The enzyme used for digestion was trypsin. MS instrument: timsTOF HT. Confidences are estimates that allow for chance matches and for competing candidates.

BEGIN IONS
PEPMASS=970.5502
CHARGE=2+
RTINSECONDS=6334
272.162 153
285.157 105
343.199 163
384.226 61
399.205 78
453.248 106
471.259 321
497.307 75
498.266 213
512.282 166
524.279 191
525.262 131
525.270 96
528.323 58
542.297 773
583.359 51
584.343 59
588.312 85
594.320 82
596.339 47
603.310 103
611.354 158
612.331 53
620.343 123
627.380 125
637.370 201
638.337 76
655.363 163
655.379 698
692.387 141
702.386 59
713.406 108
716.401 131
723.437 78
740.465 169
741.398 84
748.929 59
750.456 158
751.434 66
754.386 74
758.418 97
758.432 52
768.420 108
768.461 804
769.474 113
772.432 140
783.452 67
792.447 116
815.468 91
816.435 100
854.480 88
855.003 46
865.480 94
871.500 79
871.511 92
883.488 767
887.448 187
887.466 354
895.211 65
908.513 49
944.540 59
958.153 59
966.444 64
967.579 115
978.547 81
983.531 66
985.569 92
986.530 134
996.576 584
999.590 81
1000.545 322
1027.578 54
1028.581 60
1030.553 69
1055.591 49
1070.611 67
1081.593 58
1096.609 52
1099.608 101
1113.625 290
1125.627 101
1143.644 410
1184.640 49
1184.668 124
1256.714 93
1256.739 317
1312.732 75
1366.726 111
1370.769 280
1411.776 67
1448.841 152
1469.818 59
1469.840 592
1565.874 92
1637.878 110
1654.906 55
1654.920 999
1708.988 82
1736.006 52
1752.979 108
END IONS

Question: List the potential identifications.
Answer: {"SAIAQALLDLFLNVNAVPA": 0.99}

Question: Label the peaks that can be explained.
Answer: 272.162 = b3; 285.157 = internal VNA; 343.199 = b4; 384.226 = internal AIAQ; 453.248 = b5-H2O; 471.259 = b5; 524.279 = b6-H2O; 525.270 = b6-NH3; 542.297 = b6; 627.380 = a7; 637.370 = b7-H2O; 655.379 = b7; 740.465 = a8; 750.456 = b8-H2O; 751.434 = b8-NH3; 768.461 = b8; 865.480 = b9-H2O; 883.488 = b9; 996.576 = b10; 1125.627 = b11-H2O; 1143.644 = b11; 1256.714 = b12; 1370.769 = b13; 1469.840 = b14; 1565.874 = b15-H2O; 1637.878 = b16-NH3; 1654.920 = b16

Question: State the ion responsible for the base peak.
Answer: m/z 1654.920 is labelled b16, which refers to the first 16 residues (SAIAQALLDLFLNVNA), charge 1+.

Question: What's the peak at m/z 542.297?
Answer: That's b6 at m/z 542.297, in other words the first 6 residues (SAIAQA), charge 1+.